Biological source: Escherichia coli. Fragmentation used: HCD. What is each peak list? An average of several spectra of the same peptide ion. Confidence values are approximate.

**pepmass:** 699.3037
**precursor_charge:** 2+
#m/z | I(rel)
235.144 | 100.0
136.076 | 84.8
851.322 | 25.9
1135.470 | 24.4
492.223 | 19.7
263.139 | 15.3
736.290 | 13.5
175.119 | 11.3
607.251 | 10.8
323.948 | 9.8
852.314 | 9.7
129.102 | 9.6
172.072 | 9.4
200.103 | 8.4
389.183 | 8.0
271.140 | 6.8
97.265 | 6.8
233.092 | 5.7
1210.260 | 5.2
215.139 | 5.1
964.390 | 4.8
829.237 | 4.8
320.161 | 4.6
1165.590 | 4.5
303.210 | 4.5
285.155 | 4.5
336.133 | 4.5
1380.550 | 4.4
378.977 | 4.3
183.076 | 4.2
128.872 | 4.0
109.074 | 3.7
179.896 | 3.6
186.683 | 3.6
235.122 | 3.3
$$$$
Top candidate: YVGNIDEDGVC(cm)R
Est. probability: 0.99
PTMs: carboxymethylation on C11; Monoisotopic mass: 1396.5929 Da; Cleavages seen: 8 of 11; Taxon: Escherichia coli; Order not shown by the fragments: Y1-V2, N4-I5, G9-V10
Annotated peaks: 175.119: y_1; 336.133: y_2; 492.223: y_4; 607.251: y_5; 736.290: y_6; 851.322: y_7; 1135.470: y_10; 263.139: b_2; 320.161: b_3; 235.144: a_2; 172.072: internal GN; 271.140: internal VGN; 285.155: internal GNI; 136.076: Imm-Y; 852.314: y_7 M+1